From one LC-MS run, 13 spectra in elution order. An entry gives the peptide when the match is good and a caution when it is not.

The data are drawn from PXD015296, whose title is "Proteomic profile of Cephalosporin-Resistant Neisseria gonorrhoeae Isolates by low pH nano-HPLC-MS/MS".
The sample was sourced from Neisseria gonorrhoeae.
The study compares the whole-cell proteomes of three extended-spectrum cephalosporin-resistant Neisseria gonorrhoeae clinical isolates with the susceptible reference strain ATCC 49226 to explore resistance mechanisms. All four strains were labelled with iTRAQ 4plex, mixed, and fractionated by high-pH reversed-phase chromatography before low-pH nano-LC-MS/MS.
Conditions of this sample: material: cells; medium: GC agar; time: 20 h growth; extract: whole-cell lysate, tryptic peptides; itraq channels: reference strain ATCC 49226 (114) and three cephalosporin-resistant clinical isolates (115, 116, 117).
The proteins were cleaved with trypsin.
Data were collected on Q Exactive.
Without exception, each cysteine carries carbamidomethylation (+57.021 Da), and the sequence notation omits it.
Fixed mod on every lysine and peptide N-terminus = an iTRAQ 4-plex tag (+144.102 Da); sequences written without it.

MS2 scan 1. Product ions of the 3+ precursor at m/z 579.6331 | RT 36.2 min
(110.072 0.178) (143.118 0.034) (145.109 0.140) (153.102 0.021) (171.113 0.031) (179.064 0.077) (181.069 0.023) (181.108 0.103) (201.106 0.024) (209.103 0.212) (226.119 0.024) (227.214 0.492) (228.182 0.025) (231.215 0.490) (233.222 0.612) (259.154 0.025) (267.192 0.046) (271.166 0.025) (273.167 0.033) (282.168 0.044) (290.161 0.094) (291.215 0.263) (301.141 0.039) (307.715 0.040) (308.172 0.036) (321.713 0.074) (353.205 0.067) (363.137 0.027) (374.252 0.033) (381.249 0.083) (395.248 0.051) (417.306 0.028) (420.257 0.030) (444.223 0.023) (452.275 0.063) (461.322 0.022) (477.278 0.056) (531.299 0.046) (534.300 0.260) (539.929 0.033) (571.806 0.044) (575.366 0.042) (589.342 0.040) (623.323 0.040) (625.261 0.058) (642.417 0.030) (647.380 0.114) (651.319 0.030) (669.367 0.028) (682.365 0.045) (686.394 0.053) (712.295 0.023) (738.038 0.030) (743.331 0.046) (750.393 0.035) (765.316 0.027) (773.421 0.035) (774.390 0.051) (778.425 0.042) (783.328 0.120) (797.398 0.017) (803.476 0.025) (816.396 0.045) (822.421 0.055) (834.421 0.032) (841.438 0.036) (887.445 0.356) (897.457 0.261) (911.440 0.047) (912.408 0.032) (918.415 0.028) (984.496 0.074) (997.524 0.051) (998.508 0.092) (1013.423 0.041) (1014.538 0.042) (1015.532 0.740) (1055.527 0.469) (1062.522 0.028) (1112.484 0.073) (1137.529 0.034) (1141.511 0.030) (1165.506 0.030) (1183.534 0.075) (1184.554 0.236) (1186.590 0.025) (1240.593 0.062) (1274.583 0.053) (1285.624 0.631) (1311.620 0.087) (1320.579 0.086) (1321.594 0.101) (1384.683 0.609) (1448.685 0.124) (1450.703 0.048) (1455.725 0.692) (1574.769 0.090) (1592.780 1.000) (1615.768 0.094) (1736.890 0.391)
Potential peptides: no confident match

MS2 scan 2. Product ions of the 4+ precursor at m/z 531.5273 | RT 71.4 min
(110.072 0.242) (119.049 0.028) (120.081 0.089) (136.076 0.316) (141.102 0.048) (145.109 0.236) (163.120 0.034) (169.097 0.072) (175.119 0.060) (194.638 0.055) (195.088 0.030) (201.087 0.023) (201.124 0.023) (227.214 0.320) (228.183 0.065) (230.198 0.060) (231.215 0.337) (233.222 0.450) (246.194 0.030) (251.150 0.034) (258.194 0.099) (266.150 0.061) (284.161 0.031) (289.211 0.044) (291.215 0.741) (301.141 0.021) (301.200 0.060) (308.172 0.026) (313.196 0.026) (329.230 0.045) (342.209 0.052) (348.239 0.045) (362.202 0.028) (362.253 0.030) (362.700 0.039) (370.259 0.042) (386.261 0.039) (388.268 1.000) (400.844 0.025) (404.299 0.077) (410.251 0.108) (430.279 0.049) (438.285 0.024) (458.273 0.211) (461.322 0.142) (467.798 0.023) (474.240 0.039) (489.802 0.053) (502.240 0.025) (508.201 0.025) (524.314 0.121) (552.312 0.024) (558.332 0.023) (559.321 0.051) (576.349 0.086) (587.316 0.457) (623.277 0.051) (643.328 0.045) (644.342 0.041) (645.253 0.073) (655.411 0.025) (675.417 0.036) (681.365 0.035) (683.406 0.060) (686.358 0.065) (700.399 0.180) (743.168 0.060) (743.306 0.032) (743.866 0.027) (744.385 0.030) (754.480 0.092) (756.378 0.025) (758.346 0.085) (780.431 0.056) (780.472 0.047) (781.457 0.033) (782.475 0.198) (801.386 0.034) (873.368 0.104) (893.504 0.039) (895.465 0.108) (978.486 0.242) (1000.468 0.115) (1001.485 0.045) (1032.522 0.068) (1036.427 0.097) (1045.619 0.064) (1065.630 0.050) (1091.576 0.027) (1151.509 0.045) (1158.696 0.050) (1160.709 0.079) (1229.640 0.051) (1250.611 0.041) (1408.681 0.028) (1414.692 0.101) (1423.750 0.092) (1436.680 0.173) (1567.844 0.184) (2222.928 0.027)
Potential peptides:
- IAEELYDLHGEAIDPK and a sodium ion in place of a proton (+21.982 Da), position not fixed by the fragments (prob. 90%)
Annotated peaks: H immonium at 110.072 | Y immonium at 136.076 | tag ion at 145.109 | y2^2+ at 194.638 | int(HG) at 195.088 | int(AE) at 201.087 | a1 at 230.198 | int(LH) at 251.150 | b1 at 258.194 | y1 at 291.215 | int(LHG) at 308.172 | b2 at 329.230 | y2-H2O at 370.259 | y2 at 388.268 | a3 at 430.279 | b3 at 458.273 | a4 at 559.321 | b4 at 587.316 | b10^2+ at 643.328 | b5 at 700.399 | y7 at 895.465 | b7 at 978.486 | y8 at 1032.522 | b8 at 1091.576 | a11 at 1408.681 | b11 at 1436.680

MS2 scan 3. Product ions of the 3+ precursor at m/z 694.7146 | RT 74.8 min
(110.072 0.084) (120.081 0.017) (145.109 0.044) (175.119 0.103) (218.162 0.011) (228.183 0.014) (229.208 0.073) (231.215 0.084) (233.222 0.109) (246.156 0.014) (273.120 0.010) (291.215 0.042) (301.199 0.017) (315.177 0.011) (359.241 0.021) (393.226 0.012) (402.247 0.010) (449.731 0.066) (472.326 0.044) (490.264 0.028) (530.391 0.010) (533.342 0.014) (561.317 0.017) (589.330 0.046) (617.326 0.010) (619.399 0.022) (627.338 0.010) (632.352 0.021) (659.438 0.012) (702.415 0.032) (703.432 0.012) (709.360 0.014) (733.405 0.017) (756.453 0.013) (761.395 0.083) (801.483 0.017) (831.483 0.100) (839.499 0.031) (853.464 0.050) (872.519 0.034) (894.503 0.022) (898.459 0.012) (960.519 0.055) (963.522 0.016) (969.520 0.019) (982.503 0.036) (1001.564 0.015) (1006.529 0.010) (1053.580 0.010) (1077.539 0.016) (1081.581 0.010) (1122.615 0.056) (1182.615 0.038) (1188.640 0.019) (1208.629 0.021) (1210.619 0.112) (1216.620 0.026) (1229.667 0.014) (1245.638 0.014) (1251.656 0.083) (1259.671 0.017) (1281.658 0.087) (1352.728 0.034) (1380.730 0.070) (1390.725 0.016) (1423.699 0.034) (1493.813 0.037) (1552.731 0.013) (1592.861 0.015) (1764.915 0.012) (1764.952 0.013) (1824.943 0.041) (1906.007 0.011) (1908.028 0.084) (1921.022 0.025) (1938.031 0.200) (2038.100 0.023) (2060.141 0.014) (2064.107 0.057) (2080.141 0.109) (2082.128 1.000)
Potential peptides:
- LKEGDEVEAVIVTVDR, carrying a sodium ion in place of a proton (+21.982 Da) at an undetermined site (prob. 90%)
Annotated peaks: tag ion at 145.109 | y1 at 175.119 | y2-NH3 at 273.120 | y4 at 490.264 | b2 at 530.391 | y5 at 589.330 | y11-H2O^2+ at 617.326 | b3 at 659.438 | y6 at 702.415 | y7 at 801.483 | b5 at 831.483 | y8 at 872.519 | b6 at 982.503 | y9 at 1001.564 | a7 at 1053.580 | b7 at 1081.581 | b8 at 1210.619 | y11 at 1251.656 | b9 at 1281.658 | a10 at 1352.728 | b10 at 1380.730 | y13 at 1423.699 | b11 at 1493.813 | y14 at 1552.731 | b12 at 1592.861 | y15 at 1824.943 | b15 at 1908.028 | prec at 2082.128

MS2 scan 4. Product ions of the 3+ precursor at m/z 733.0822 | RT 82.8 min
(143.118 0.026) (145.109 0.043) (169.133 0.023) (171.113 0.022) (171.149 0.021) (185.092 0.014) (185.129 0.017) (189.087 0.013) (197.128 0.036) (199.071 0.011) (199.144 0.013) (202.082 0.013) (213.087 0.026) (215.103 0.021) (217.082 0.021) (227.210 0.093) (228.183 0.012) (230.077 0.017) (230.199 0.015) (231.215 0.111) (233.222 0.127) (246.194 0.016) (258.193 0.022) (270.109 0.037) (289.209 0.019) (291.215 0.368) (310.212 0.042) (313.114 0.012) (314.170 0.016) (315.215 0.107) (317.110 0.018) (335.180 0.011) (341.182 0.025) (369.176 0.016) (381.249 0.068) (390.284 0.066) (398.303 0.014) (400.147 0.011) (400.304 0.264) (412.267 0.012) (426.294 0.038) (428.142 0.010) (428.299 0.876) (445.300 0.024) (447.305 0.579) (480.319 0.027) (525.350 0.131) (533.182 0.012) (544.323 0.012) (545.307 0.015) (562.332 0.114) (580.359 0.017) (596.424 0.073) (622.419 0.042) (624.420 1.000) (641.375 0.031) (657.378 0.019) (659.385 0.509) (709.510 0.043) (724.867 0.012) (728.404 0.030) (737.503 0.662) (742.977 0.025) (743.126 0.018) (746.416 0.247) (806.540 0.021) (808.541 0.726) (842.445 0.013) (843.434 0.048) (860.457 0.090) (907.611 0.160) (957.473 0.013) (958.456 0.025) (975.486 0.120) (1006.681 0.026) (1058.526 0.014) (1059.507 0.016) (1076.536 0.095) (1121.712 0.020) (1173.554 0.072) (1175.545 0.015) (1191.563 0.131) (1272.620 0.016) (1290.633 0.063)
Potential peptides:
- LGIPVIAVVDTN(deam)NSPDGVK (prob. 98%)
Molecular formula: C92[13C]6H165N23[15N]2O31
Bonds covered: 18 of 18
Protein match: Small ribosomal subunit protein uS2 (rpsB, Q5F5F3)
Annotated peaks: int(GI-CO) at 143.118 | tag ion at 145.109 | int(PV-CO) at 169.133 | int(GI) at 171.113 | int(VV-CO) at 171.149 | int(SP) at 185.092 | int(IA) at 185.129 | int(DT-CO) at 189.087 | int(PV) at 197.128 | int(DT-H2O) at 199.071 | int(VV) at 199.144 | int(NS) at 202.082 | int(PD) at 213.087 | int(VD) at 215.103 | int(DT) at 217.082 | int(N(deam)N) at 230.077 | a1 at 230.199 | b1 at 258.193 | int(PDG) at 270.109 | y1 at 291.215 | int(IPV) at 310.212 | int(VVD) at 314.170 | b2 at 315.215 | int(N(deam)NS) at 317.110 | int(PDGV) at 369.176 | int(PVIA) at 381.249 | y2 at 390.284 | a3 at 400.304 | b3 at 428.299 | y3 at 447.305 | int(PVIAV) at 480.319 | b4 at 525.350 | y4-H2O at 544.323 | y4-NH3 at 545.307 | y4 at 562.332 | a5 at 596.424 | b5 at 624.420 | y5-H2O at 641.375 | y5 at 659.385 | a6 at 709.510 | y6-H2O at 728.404 | b6 at 737.503 | y6 at 746.416 | b7 at 808.541 | y7-H2O at 842.445 | y7-NH3 at 843.434 | y7 at 860.457 | b8 at 907.611 | y8-H2O at 957.473 | y8-NH3 at 958.456 | y8 at 975.486 | b9 at 1006.681 | y9-H2O at 1058.526 | y9-NH3 at 1059.507 | y9 at 1076.536 | b10 at 1121.712 | y10-H2O at 1173.554 | y10 at 1191.563 | y11-H2O at 1272.620 | y11 at 1290.633

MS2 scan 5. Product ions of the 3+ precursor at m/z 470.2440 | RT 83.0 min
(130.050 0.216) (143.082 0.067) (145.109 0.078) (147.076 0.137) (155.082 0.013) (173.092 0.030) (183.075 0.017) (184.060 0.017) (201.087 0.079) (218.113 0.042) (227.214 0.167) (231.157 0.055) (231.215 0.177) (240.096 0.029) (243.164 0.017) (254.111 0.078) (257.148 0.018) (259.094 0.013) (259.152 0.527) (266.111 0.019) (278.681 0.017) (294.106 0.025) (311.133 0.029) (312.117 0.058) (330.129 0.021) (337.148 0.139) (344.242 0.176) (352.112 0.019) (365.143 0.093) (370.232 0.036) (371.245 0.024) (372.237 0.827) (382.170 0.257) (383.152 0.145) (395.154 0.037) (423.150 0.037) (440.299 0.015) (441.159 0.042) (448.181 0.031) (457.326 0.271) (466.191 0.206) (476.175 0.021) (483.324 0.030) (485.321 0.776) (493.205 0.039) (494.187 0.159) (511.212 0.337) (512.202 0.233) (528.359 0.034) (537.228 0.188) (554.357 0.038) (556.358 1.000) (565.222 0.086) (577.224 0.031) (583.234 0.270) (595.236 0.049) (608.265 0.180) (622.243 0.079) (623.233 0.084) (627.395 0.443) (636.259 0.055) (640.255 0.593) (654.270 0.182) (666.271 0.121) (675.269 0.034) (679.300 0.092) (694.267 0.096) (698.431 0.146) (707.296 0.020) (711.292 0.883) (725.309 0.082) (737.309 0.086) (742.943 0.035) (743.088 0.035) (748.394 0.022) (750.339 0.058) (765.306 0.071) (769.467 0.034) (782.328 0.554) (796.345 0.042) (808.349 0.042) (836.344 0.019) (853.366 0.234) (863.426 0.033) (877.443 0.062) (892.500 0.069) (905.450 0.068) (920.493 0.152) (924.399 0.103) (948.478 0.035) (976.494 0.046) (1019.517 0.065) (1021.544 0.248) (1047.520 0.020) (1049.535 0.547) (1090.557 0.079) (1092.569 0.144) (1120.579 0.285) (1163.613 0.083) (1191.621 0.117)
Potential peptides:
- NLLAAAAEEAAAQ with a sodium ion in place of a proton (+21.982 Da); the site is not settled (prob. 90%)
Protein match: Small ribosomal subunit protein bS6 (rpsF, A0AB74EEX9)
Annotated peaks: y1-NH3 at 130.050 | int(AA) at 143.082 | tag ion at 145.109 | y1 at 147.076 | y2-NH3 at 201.087 | y2 at 218.113 | a1 at 231.157 | b1 at 259.152 | int(E(na)AA) at 294.106 | a2 at 344.242 | int(AEE(na)) at 352.112 | int(E(na)AAA) at 365.143 | b2 at 372.237 | int(AAEE(na)) at 423.150 | a3 at 457.326 | b3 at 485.321 | y5-H2O at 493.205 | y5-NH3 at 494.187 | y5 at 511.212 | a4 at 528.359 | b4 at 556.358 | y6-H2O at 622.243 | y6-NH3 at 623.233 | b5 at 627.395 | y6 at 640.255 | y7-NH3 at 694.267 | b6 at 698.431 | y7 at 711.292 | y8-NH3 at 765.306 | b7 at 769.467 | y8 at 782.328 | y9-NH3 at 836.344 | y9 at 853.366 | y10 at 924.399 | a9 at 1021.544 | b9 at 1049.535 | b10 at 1120.579 | a11 at 1163.613 | b11 at 1191.621

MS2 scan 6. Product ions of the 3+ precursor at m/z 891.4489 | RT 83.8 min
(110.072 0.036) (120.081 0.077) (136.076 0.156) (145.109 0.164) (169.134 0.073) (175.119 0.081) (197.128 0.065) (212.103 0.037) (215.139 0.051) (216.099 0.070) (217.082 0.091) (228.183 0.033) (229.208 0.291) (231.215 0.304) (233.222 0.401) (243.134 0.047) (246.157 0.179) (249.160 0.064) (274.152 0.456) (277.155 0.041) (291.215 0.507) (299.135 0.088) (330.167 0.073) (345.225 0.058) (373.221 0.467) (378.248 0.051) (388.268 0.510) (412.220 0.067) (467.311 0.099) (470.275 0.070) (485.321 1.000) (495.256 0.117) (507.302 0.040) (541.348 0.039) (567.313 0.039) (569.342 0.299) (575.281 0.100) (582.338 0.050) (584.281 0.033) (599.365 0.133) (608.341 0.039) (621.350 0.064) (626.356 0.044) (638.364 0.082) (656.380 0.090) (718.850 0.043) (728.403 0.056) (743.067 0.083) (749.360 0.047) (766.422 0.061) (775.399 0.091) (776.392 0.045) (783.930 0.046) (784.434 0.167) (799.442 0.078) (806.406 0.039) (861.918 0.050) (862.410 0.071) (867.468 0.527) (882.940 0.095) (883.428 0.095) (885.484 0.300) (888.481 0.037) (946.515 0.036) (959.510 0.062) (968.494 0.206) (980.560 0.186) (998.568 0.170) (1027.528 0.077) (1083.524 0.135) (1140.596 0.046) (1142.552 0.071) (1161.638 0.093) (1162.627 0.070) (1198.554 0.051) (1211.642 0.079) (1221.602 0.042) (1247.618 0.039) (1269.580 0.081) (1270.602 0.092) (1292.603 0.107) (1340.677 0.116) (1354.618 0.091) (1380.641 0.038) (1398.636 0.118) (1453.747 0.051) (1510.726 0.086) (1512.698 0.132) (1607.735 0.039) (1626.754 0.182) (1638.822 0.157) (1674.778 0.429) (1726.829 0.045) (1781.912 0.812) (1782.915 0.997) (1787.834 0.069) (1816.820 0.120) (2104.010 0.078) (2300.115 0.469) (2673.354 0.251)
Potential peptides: unassigned

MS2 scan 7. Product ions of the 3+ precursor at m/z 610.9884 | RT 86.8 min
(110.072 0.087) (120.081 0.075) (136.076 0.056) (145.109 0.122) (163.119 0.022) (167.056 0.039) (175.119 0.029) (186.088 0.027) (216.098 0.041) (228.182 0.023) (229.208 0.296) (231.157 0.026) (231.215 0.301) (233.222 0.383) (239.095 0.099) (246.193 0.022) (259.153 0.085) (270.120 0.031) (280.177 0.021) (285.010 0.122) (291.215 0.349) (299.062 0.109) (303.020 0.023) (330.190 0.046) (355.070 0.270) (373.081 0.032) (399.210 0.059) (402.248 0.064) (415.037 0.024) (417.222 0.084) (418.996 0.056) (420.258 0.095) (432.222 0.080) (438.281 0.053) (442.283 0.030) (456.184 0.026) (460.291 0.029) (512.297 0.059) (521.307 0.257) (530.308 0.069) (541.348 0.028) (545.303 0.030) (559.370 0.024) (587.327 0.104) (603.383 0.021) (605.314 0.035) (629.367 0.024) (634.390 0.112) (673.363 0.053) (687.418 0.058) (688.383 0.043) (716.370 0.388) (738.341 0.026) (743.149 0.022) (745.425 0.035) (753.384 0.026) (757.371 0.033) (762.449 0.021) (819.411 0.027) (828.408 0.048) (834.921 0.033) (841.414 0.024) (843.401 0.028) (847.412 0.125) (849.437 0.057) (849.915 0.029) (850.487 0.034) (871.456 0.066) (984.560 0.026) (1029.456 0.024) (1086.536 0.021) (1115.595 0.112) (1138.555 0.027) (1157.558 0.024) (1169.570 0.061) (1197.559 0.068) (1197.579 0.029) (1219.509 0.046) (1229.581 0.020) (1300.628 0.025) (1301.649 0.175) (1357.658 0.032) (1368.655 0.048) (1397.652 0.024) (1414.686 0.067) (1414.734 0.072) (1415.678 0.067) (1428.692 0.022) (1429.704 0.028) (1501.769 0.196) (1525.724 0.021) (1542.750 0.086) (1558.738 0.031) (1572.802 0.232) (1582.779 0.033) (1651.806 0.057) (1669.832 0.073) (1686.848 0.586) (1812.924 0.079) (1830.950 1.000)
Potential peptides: no reliable match

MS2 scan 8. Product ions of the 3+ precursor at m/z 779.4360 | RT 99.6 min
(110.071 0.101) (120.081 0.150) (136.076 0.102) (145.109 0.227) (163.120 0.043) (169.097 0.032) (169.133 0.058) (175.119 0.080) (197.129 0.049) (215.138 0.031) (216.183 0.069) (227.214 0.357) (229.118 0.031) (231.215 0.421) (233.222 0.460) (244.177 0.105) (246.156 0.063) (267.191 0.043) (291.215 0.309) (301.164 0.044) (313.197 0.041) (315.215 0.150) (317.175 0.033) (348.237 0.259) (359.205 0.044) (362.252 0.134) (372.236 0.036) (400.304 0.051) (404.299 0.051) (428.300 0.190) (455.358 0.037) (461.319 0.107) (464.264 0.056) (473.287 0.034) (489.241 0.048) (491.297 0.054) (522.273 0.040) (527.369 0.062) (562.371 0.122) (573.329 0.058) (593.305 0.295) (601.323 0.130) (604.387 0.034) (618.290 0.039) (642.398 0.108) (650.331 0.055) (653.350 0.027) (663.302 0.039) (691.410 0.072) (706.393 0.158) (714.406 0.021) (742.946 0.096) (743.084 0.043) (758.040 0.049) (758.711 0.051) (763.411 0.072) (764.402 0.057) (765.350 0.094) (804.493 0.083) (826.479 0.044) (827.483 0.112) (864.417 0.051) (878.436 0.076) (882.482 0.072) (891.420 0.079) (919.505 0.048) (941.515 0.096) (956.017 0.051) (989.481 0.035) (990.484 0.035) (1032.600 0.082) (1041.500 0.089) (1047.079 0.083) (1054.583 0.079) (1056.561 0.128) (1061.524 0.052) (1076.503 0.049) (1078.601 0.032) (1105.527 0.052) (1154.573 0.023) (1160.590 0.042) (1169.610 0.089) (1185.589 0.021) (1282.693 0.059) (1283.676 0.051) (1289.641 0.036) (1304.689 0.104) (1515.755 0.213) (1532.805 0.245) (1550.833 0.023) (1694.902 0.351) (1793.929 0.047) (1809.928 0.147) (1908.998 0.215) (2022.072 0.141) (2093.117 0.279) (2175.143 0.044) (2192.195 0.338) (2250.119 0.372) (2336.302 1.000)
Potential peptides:
- VAIVDGQNLLDLDIETLGK, carrying a sodium ion in place of a proton (+21.982 Da) at an undetermined site (prob. 90%)
Annotated peaks: tag ion at 145.109 | a1 at 216.183 | b1 at 244.177 | y1 at 291.215 | b2 at 315.215 | y2 at 348.237 | a3 at 400.304 | b3 at 428.300 | y3 at 461.319 | b4 at 527.369 | y4 at 562.371 | b5 at 642.398 | y5 at 691.410 | y6 at 804.493 | b7 at 827.483 | b8 at 941.515 | y8 at 1032.600 | y9 at 1169.610 | y10 at 1282.693 | b11 at 1304.689 | b13-NH3 at 1515.755 | b13 at 1532.805 | y14 at 1694.902 | y15 at 1809.928 | y16 at 1908.998 | y17 at 2022.072 | y18 at 2093.117 | prec at 2336.302

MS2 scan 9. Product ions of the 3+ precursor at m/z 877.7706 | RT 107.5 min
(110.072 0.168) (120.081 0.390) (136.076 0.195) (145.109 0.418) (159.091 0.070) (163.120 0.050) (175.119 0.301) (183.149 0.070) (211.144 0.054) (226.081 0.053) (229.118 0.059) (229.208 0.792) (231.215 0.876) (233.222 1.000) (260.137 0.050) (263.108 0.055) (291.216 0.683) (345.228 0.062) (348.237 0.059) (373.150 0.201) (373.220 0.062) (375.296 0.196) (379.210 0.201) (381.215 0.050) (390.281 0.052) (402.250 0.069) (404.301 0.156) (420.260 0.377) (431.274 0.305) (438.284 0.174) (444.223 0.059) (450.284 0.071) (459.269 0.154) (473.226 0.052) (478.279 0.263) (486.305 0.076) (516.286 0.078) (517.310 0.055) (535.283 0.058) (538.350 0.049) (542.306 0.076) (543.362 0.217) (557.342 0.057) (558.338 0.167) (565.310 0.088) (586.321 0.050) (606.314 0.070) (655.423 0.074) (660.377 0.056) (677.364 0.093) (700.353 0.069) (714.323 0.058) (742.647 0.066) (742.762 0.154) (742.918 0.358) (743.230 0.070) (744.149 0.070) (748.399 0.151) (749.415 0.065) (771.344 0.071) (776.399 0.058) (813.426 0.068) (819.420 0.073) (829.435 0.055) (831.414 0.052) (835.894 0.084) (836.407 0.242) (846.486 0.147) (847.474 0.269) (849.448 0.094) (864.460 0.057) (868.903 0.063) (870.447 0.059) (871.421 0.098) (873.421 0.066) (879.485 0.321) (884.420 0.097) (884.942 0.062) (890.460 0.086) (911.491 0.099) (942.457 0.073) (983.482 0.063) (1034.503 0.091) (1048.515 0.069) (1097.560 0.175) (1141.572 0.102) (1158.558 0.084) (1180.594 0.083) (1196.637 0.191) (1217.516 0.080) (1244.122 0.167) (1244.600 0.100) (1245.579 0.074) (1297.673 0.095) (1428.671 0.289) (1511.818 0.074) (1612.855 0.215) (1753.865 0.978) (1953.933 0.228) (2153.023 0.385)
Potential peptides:
- AYVSLADGQELDLEAAAAAADKE plus a sodium ion in place of a proton (+21.982 Da), site not determined (prob. 90%)
Protein match: Large ribosomal subunit protein uL23 (rplW, B4RQY0)
Annotated peaks: Y immonium at 136.076 | tag ion at 145.109 | b2 at 379.210 | y2-H2O at 402.250 | y2 at 420.260 | a3 at 450.284 | b3 at 478.279 | y3 at 535.283 | b4 at 565.310 | y4 at 606.314 | b5-H2O at 660.377 | y5 at 677.364 | y6 at 748.399 | y7 at 819.420 | b7 at 864.460 | y16^2+ at 884.420 | y8 at 890.460 | b12 at 1428.671 | y18 at 1953.933

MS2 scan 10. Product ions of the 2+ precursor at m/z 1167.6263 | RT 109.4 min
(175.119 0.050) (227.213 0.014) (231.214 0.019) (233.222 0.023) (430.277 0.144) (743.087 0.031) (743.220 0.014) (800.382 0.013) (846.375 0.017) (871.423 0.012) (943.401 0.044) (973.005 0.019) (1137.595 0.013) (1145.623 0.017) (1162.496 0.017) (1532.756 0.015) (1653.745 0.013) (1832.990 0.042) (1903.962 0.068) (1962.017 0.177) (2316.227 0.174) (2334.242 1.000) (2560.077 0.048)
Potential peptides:
- LDENGLTLEVQQLLGDGVVR plus a sodium ion in place of a proton (+21.982 Da), site not determined (prob. 40%)
Annotated peaks: y1 at 175.119 | y4 at 430.277 | y18-NH3^2+ at 973.005 | y17 at 1832.990 | b17 at 1962.017 | prec at 2334.242

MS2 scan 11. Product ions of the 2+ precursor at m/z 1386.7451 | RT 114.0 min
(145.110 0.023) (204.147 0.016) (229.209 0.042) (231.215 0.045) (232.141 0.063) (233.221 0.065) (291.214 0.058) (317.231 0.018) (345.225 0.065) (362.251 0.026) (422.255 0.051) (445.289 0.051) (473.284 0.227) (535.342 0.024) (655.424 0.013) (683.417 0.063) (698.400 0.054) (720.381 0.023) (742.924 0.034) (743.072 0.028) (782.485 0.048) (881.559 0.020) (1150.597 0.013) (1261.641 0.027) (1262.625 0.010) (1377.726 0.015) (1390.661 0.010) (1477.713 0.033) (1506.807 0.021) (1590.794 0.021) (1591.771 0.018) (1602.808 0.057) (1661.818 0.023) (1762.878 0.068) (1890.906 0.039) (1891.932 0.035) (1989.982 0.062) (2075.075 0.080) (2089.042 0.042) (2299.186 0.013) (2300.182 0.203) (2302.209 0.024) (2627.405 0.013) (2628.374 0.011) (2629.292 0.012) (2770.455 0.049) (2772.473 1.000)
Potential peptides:
- SIQPLVVETAISEIQQGDYLMK + a sodium ion in place of a proton (+21.982 Da) (site open) (prob. 90%)
Annotated peaks: tag ion at 145.110 | a1 at 204.147 | b1 at 232.141 | y1 at 291.214 | a2 at 317.231 | b2 at 345.225 | y2 at 422.255 | a3 at 445.289 | b3 at 473.284 | y3 at 535.342 | a5 at 655.424 | b5 at 683.417 | y4 at 698.400 | b6 at 782.485 | b7 at 881.559 | y19^2+ at 1150.597 | y9 at 1261.641 | prec-H2O^2+ at 1377.726 | y10 at 1390.661 | y11 at 1477.713 | y12 at 1590.794 | y13 at 1661.818 | y14 at 1762.878 | y15 at 1891.932 | b18 at 2075.075 | y19 at 2300.182 | prec at 2772.473

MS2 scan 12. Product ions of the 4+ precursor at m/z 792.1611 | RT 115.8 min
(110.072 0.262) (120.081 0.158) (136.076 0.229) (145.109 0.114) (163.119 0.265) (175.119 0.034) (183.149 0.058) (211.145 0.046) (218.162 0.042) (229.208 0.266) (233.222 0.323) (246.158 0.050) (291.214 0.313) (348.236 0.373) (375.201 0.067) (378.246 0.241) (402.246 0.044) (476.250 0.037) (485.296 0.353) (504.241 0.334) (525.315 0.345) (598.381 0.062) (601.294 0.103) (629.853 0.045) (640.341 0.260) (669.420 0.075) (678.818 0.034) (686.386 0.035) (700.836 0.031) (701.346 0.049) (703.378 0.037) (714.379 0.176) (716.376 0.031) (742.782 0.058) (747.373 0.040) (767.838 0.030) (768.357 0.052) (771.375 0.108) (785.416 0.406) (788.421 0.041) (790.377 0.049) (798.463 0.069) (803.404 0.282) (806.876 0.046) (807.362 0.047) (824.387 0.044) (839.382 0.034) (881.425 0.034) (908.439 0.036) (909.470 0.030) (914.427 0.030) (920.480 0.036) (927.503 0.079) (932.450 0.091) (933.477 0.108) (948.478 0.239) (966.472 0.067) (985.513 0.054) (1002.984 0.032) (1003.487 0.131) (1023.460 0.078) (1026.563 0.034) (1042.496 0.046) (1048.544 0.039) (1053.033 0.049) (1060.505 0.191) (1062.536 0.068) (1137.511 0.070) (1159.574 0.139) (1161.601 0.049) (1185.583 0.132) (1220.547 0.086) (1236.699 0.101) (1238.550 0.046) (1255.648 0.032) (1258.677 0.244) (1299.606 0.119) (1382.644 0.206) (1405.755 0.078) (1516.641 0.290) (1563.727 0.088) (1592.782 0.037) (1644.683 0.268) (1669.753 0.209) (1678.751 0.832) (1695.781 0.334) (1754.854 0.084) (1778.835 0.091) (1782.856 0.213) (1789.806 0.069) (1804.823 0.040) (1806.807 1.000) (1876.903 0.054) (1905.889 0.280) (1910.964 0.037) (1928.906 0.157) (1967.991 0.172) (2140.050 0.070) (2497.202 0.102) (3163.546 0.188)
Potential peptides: no peptide assigned

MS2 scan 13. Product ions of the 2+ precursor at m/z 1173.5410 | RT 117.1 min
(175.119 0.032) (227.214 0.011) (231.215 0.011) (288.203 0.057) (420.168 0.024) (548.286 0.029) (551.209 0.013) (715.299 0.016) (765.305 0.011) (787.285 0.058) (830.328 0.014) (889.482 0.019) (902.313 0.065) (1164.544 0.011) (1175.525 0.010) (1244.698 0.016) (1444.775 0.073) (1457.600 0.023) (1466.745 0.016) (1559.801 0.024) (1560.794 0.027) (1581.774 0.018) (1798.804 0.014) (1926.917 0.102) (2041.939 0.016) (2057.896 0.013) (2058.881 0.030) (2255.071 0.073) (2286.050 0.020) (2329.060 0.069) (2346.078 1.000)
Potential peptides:
- CDMVDDAELLELVEMEIR, carrying a sodium ion in place of a proton (+21.982 Da) at an undetermined site (prob. 90%)
Protein match: Elongation factor Tu (tuf1, Q5F5Q8)
Annotated peaks: y1 at 175.119 | y2 at 288.203 | b2 at 420.168 | y4 at 548.286 | b3 at 551.209 | b5 at 787.285 | y7 at 889.482 | b6 at 902.313 | prec-H2O^2+ at 1164.544 | y10 at 1244.698 | y12 at 1444.775 | b11 at 1457.600 | y13 at 1559.801 | y13 isotope at 1560.794 | b14 at 1798.804 | y16 at 1926.917 | y17 at 2041.939 | b16 at 2058.881 | prec at 2346.078